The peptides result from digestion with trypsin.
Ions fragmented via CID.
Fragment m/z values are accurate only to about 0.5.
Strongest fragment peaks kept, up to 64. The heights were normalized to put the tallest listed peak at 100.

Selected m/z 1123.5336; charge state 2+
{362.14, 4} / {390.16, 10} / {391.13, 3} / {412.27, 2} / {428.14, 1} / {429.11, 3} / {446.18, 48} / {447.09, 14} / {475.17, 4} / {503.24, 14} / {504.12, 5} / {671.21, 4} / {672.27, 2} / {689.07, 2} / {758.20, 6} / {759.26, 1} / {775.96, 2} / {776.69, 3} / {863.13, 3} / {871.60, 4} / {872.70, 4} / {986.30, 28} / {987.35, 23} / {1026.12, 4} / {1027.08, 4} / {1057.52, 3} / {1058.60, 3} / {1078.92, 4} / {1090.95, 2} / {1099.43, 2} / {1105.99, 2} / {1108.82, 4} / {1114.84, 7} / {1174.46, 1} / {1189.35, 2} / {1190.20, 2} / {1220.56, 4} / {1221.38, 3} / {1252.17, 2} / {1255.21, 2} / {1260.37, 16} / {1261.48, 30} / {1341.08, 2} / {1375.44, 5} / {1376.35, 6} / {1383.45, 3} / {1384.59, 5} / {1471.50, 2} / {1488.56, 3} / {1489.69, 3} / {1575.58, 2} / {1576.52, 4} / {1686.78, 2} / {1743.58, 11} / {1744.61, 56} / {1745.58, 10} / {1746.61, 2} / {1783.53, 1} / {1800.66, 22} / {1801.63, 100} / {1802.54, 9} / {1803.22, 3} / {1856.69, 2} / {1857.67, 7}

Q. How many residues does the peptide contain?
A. 18 amino acid residues.

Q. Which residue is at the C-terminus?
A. R, that is, arginine.

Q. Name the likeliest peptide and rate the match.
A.
- [+229.1629]-C[+57.0215]IPASLDAYYSSQDPSSR (99%)

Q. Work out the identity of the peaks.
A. 446.18 y4; 986.30 b7; 1800.66 b14; 1260.37 y11; 503.24 b2; 447.09 y4 isotope; 1743.58 y16; 390.16 b1; 504.12 b2 isotope; 1375.44 y12; 362.14 a1; 475.17 a2; 1026.12 y9; 1220.56 b9; 1383.45 b10; 863.13 y8; 1221.38 b9 isotope; 1057.52 b8; 1488.56 y13; 391.13 b1 isotope; 1489.69 y13 isotope; 429.11 y4-NH3; 1189.35 y10

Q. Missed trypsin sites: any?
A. None were missed.

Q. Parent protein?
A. Neuronal vesicle trafficking-associated protein 2 (Nsg2, P47759), residues 112 to 129.

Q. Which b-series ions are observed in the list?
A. b1, b2, b7, b8, b9, b10 and b14.